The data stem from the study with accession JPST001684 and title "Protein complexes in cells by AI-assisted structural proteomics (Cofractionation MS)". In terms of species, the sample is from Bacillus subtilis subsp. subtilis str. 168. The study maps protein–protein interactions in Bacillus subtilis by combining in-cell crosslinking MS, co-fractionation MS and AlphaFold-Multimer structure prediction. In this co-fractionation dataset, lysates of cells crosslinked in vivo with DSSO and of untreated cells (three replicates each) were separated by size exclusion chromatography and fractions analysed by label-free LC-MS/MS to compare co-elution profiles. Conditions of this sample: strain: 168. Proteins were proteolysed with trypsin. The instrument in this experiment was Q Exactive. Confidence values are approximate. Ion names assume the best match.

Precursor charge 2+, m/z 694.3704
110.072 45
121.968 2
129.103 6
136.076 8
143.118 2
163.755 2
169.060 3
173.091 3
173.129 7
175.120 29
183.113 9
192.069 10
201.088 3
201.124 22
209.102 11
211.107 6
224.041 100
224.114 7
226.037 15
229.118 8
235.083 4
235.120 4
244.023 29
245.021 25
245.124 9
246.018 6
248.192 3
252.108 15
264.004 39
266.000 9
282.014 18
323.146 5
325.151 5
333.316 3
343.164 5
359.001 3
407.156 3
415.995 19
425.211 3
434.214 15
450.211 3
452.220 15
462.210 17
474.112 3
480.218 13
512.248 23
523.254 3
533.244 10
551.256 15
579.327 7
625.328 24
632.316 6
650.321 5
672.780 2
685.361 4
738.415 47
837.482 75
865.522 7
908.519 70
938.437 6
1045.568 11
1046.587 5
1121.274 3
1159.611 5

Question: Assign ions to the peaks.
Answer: 175.120 is y1 +R, 425.211 is y3 +YS, 512.248 is y4 +S, 625.328 is y5 +I, 738.415 is y6 +L, 837.482 is y7 +V, 908.519 is y8 +A, 1045.568 is y9 +H, 1159.611 is y10 +N, 229.118 is b2 +EV, 343.164 is b3 +N, 480.218 is b4 +H, 551.256 is b5 +A, 650.321 is b6 +V, 245.124 is y2-NH3, 211.107 is b2-H2O, 325.151 is b3-H2O, 462.210 is b4-H2O, 533.244 is b5-H2O, 632.316 is b6-H2O, 201.124 is a2, 685.361 is parent-H2O²⁺, 209.102 is int HA, 224.114 is int NH-CO, 252.108 is int NH, 323.146 is int NHA, 110.072 is Imm-H, 136.076 is Imm-Y

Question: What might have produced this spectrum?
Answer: EVNHAVLISYSR
How sure: 99%

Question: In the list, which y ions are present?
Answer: y1, y3, y4, y5, y6, y7, y8, y9 and y10.

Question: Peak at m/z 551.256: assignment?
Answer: That peak, m/z 551.256, is b5: the first 5 residues (EVNHA), charge 1+.